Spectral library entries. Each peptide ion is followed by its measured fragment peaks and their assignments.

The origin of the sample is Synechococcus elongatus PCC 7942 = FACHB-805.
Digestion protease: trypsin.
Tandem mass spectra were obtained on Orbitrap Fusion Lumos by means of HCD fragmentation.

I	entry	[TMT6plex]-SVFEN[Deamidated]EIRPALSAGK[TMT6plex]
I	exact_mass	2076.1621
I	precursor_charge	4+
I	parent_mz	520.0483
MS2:
110.071 / 20
112.087 / 10 = imm R-NH3
114.091 / 47
116.071 / 10
120.081 / 84 = imm F
136.076 / 27
142.086 / 14
158.093 / 7
159.077 / 9
175.119 / 45
181.061 / 8
183.150 / 8
197.129 / 9
198.088 / 10
226.083 / 9
230.171 / 34 = intact tag
255.171 / 8
283.177 / 12
288.203 / 32
293.172 / 22
311.171 / 9
317.203 / 16 = b1
333.167 / 56
376.276 / 35 = y1
388.276 / 12 = a2
397.196 / 11
416.234 / 18 = y13++++
416.271 / 49 = b2
417.246 / 15
424.256 / 9
433.298 / 90 = y2
448.254 / 10
448.753 / 13
488.284 / 13
504.335 / 25 = y3
563.340 / 29 = b3
567.325 / 7
571.366 / 12 = y9++
585.336 / 100
591.367 / 22 = y4
603.322 / 9 = b8++
635.888 / 8 = y10++
654.357 / 10
656.420 / 10
673.371 / 26
687.367 / 28 = b10++
692.381 / 10 = b4
693.402 / 26 = y11++
710.346 / 20
729.912 / 24
743.909 / 13 = b11++
757.924 / 8 = y12++
773.426 / 10
778.419 / 15 = b12-H2O++
783.400 / 10
787.427 / 10 = b12++
793.384 / 15
807.409 / 9 = b5
810.411 / 34
812.400 / 13
879.462 / 8
880.460 / 10
895.501 / 19
896.493 / 22
//
ID confidence: confident